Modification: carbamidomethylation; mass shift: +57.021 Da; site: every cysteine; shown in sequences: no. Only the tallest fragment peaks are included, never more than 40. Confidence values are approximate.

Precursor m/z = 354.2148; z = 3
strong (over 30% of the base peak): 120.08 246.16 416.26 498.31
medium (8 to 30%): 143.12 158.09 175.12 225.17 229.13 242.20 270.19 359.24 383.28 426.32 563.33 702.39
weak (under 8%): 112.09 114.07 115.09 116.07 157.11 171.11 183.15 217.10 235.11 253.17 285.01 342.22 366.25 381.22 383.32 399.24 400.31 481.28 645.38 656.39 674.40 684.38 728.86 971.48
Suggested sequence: RILDFGLAR (confident)
Calculated mass: 1059.6189 Da; Precursor error: +3.4 ppm; Intensity explained: 90%; Species: Homo sapiens; Order taken from the database: R1-I2
Fragment annotation: 112.09 immonium R-NH3 | 120.08 immonium F | 143.12 internal GL-CO | 157.11 y1-H2O+ | 158.09 y1-NH3+ | 171.11 internal GL | 175.12 y1+ | 229.13 y2-NH3+ | 242.20 a2+ | 246.16 y2+ | 253.17 b2-NH3+ | 270.19 b2+ | 342.22 y3-NH3+ | 359.24 y3+ | 366.25 b3-NH3+ | 383.28 b3+ | 399.24 y4-NH3+ | 416.26 y4+ | 481.28 b4-NH3+ | 498.31 b4+ | 563.33 y5+ | 645.38 b5+ | 674.40 a6+ | 684.38 b6-H2O+ | 702.39 b6+

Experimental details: The origin of the sample is Homo sapiens. Fragmentation: HCD.